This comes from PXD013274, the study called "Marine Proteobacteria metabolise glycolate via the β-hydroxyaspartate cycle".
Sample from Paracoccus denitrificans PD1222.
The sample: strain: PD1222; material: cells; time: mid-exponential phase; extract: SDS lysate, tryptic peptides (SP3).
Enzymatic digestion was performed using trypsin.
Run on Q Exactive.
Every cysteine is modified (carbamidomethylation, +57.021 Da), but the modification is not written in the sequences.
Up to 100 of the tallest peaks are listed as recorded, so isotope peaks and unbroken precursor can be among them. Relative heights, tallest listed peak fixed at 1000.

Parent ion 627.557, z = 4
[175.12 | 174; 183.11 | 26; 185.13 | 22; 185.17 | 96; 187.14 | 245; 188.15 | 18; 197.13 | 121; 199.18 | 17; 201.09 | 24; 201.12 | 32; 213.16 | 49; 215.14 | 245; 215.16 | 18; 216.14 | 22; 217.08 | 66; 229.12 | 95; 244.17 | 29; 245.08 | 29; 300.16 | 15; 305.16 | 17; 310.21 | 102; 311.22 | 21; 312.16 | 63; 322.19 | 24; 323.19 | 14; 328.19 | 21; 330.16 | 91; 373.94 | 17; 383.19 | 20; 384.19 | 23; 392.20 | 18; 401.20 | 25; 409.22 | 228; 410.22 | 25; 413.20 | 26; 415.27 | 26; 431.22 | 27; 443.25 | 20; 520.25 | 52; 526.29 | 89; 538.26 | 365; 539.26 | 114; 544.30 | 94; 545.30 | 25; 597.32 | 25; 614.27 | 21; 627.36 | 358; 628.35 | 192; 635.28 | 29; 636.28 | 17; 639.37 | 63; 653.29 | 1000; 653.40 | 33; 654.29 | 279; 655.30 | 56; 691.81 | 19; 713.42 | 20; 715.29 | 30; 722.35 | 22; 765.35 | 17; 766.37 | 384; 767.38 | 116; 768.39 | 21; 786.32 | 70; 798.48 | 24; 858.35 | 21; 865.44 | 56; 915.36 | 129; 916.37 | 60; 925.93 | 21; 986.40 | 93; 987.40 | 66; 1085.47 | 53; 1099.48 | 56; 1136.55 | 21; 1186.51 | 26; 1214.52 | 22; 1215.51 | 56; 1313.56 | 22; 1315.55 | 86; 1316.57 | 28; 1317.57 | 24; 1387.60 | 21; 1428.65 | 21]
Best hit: ITITDLAGDGNHYAAEVIDESFR
Confidence: 0.99
Formula: C109H167N29O39 | Explained intensity: 71% | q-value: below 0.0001 | Protein match: BolA family protein (Pden_1391, A1B1U8) | Location: 21-43 | Precursor neutral mass: 2506.199 Da
What each peak is: y(1) 175.12, internal-LA 185.13, internal-VI-CO 185.17, a(2) 187.14, a(2)+i 188.15, b(2)-H2O 197.13, internal-AE 201.09, internal-DL-CO 201.12, internal-VI 213.16, b(2) 215.14, b(2)+i 216.14, internal-TD 217.08, internal-DL 229.12, internal-DE 245.08, internal-DLA 300.16, y(2)-NH3 305.16, b(3)-H2O 310.21, b(3)-H2O+i 311.22, internal-ITD-H2O 312.16, y(2) 322.19, internal-VID 328.19, internal-ITD 330.16, y(3)-NH3 392.20, internal-TDLA 401.20, y(3) 409.22, y(3)+i 410.22, internal-TITD 431.22, internal-ITDL 443.25, y(4)-H2O 520.25, b(5)-H2O 526.29, y(4) 538.26, y(4)+i 539.26, b(5) 544.30, b(5)+i 545.30, y(5)-H2O 635.28, b(6)-H2O 639.37, y(5) 653.29, y(5)+i 654.29, y(5)+2i 655.30, y(6) 766.37, y(6)+i 767.38, y(7) 865.44, y(10) 1136.55